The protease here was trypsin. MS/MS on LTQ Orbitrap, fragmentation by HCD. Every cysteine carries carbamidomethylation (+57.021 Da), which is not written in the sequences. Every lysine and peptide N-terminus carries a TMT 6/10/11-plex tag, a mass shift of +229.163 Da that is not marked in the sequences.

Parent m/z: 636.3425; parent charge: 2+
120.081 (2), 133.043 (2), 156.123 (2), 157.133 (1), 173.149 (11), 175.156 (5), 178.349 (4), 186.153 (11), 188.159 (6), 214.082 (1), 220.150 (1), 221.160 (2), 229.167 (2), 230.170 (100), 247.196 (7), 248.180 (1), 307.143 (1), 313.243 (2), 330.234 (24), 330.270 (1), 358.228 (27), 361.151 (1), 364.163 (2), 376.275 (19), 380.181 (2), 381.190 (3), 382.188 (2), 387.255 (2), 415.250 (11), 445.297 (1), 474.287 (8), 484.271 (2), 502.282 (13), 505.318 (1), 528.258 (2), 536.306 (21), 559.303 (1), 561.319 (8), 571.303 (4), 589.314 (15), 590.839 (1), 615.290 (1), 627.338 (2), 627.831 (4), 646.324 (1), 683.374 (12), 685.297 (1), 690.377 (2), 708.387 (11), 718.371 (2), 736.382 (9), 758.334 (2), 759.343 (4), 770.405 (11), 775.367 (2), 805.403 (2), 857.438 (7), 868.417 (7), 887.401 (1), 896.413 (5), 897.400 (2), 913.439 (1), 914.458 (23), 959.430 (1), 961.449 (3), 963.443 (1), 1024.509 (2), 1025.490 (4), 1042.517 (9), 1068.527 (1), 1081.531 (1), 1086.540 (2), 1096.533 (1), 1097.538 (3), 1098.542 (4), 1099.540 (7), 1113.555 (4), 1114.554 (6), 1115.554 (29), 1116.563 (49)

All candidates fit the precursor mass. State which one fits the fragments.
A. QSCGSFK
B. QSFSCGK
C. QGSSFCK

Answer: C

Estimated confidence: very high, 99%
Peak assignments: 120.081: imm F, 133.043: imm C(cam), 230.170: cleaved tag, 330.234: a_1, 358.228: b_1, 376.275: y_1, 387.255: a_2, 415.250: b_2, 474.287: a_3, 484.271: b_3-H2O, 502.282: b_3, 536.306: y_2, 561.319: a_4, 571.303: b_4-H2O, 589.314: b_4, 627.338: p-H2O(2+), 627.831: p-NH3(2+), 683.374: y_3, 708.387: a_5, 718.371: b_5-H2O, 736.382: b_5, 770.405: y_4, 857.438: y_5, 868.417: a_6, 896.413: b_6, 914.458: y_6